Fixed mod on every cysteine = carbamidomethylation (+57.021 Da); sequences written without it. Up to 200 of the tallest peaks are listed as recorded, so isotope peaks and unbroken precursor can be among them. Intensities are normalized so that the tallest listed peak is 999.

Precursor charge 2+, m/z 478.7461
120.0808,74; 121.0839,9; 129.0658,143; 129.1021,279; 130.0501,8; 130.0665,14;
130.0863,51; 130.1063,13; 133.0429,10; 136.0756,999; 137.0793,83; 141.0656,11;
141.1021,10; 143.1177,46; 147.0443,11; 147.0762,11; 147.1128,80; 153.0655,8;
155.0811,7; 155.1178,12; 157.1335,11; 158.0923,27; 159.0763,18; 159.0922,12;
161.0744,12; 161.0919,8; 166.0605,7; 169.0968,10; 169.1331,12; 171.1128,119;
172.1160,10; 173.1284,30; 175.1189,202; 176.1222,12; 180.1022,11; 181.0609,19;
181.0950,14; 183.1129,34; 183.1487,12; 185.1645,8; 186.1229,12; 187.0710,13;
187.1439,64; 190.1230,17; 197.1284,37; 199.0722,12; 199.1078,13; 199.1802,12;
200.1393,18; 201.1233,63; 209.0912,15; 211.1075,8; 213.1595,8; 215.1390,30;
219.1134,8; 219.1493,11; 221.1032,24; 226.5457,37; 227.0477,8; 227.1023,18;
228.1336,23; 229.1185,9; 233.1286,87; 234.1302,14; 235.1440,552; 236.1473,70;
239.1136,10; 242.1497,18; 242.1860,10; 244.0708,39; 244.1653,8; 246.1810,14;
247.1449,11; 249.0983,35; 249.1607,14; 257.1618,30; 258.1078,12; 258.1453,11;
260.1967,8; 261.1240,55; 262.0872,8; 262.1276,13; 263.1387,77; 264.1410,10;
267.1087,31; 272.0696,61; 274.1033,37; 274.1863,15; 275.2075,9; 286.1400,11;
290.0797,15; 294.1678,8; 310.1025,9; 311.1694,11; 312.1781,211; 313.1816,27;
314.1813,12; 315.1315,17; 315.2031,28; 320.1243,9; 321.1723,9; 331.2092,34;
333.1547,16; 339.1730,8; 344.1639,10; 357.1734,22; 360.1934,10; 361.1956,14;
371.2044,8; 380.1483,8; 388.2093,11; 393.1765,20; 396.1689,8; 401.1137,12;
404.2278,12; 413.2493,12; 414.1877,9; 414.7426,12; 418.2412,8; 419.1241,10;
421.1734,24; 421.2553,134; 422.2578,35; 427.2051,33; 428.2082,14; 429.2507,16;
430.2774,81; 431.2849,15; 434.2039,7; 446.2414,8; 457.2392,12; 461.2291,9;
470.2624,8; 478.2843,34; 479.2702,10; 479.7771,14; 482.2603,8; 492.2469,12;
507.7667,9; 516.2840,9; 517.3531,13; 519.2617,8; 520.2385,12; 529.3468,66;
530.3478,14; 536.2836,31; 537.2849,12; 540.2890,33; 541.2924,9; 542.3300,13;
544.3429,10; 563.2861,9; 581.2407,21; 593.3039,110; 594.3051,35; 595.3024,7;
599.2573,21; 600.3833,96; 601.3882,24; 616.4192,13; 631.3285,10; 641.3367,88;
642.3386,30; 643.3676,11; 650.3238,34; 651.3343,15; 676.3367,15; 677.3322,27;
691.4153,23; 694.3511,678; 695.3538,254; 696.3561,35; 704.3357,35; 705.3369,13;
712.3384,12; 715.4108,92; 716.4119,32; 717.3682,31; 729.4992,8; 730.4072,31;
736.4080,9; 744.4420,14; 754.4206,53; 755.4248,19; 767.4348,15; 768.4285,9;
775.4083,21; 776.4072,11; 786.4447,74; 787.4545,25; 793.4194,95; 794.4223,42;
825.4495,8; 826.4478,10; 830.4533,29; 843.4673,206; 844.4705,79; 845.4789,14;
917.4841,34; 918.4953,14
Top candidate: YVTGDFVR
Match confidence: confident
Chemical formula: C44H65N11O13 | Mass error: +1.4 ppm | Intensity explained: 49% | Bond coverage: 7 of 7 | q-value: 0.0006 | Protein's organism: Fervidobacterium pennivorans | Termini: one end was not made by the enzyme
Ions assigned: 136.0756 (imm(Y)) | 694.3511 (y6) | 235.1440 (a2) | 695.3538 (y6 13C) | 175.1189 (y1) | 421.2553 (y3) | 593.3039 (y5) | 793.4194 (y7) | 137.0793 (imm(Y) 13C) | 263.1387 (b2) | 120.0808 (imm(F)) | 236.1473 (a2 13C) | 201.1233 (internal-VT) | 794.4223 (y7 13C) | 274.1033 (internal-TGD) | 422.2578 (y3 13C) | 696.3561 (y6 13C2) | 594.3051 (y5 13C) | 183.1129 (internal-VT-H2O) | 536.2836 (y4) | 257.1618 (y2-NH3) | 173.1284 (internal-VT-CO) | 158.0923 (y1-NH3) | 421.1734 (internal-TGDF) | 775.4083 (y7-H2O) | 159.0763 (internal-TG) | 676.3367 (y6-H2O) | 274.1863 (y2) | 404.2278 (y3-NH3) | 176.1222 (y1 13C) | 537.2849 (y4 13C) | 219.1493 (internal-FV-CO) | 141.0656 (internal-TG-H2O) | 258.1453 (internal-VTG) | 388.2093 (y7-H2O(2+)) | 247.1449 (internal-FV) | 776.4072 (y7-H2O 13C) | 264.1410 (b2 13C) | 121.0839 (imm(F) 13C) | 320.1243 (internal-GDF)

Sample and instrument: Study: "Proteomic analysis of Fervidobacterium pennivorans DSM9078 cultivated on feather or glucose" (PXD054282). The material is from Fervidobacterium pennivorans DSM 9078. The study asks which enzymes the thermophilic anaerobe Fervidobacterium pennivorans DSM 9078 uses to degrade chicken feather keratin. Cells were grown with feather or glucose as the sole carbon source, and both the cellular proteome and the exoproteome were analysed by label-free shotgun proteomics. Sample details: strain: DSM 9078; genome: CP003260. The proteins underwent trypsin digestion. The instrument used was Orbitrap Exploris 480.